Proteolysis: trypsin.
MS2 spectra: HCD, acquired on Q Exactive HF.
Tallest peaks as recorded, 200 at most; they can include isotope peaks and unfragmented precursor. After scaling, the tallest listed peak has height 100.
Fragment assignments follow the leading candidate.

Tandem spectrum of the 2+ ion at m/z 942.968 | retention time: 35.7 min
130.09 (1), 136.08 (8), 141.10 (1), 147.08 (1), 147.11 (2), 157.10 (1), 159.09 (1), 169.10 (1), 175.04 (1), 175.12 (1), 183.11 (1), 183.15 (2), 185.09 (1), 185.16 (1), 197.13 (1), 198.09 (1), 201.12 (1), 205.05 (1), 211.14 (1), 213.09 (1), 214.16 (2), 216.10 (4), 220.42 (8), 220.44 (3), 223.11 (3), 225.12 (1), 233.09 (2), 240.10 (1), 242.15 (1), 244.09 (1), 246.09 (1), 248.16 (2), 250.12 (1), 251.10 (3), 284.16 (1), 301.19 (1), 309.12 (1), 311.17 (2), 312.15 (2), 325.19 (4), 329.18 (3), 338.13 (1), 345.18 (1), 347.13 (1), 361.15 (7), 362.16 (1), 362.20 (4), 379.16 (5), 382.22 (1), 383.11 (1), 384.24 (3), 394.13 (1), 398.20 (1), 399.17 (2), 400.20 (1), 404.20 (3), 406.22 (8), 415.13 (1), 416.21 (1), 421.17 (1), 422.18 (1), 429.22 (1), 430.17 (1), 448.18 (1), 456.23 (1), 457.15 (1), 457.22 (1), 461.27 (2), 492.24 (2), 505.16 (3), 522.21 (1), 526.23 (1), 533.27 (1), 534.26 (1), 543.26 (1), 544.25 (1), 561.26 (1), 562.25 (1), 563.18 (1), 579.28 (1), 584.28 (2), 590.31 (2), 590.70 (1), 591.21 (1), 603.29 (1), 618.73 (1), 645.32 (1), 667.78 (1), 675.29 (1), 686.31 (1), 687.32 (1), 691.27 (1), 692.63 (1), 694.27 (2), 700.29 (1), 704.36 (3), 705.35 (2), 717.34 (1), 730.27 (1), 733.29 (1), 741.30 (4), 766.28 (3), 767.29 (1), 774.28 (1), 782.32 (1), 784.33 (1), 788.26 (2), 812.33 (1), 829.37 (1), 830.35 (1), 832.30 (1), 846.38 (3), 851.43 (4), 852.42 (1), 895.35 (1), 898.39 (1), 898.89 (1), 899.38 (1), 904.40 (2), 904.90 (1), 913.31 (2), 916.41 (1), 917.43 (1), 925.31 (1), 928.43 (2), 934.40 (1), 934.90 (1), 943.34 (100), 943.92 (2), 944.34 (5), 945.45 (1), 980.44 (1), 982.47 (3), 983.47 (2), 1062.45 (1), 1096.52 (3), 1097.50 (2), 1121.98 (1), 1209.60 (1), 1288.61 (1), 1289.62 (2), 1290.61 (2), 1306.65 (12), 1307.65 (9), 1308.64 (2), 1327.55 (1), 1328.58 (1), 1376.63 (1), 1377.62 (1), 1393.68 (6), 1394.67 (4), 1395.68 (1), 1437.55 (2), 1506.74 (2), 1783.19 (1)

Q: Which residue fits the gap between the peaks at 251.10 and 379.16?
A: The gap is 128.06, which matches glutamine (Q), residue mass 128.06.

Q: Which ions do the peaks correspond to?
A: 147.11 (y1 +K) | 248.16 (y2 +T) | 362.20 (y3 +N) | 461.27 (y4 +V) | 590.31 (y5 +E) | 704.36 (y6 +N) | 851.43 (y7 +F) | 982.47 (y8 +M) | 1096.52 (y9 +N) | 1209.60 (y10 +L) | 1306.65 (y11 +P) | 1393.68 (y12 +S) | 1506.74 (y13 +L) | 251.10 (b2 +YS) | 379.16 (b3 +Q) | 492.24 (b4 +L) | 579.28 (b5 +S) | 130.09 (y1-NH3) | 345.18 (y3-NH3) | 1289.62 (y11-NH3) | 645.32 (y11-NH3^2) | 1376.63 (y12-NH3) | 852.42 (y15-H2O^2) | 233.09 (b2-H2O) | 361.15 (b3-H2O) | 561.26 (b5-H2O) | 562.25 (b5-NH3) | 223.11 (a2) | 157.10 (int. SP-CO) | 183.11 (int. LS-H2O) | 183.15 (int. PL-CO) | 185.09 (int. SP) | 198.09 (int. SQ-H2O) | 201.12 (int. LS) | 211.14 (int. PL) | 214.16 (int. QL-CO) | 216.10 (int. SQ) | 242.15 (int. QL) | 244.09 (int. NE) | 246.09 (int. NM) | 311.17 (int. SQL-H2O) | 325.19 (int. PLN) | 329.18 (int. SQL) | 456.23 (int. PLNM) | 603.29 (int. PLNMF) | 136.08 (immonium Y) | 362.16 (b3-H2O iso1) | 983.47 (y8 iso1) | 1307.65 (y11 iso1) | 1394.67 (y12 iso1) | 1395.68 (y12 iso2)

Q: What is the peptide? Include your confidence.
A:
  YSQLSPLNMFNEVNTK | probable

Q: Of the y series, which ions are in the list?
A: y1, y2, y3, y4, y5, y6, y7, y8, y9, y10, y11, y12 and y13.

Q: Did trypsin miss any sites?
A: The peptide contains none.

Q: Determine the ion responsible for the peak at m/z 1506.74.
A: The identity of the m/z 1506.74 peak is y13: the last 13 residues (LSPLNMFNEVNTK), charge 1+.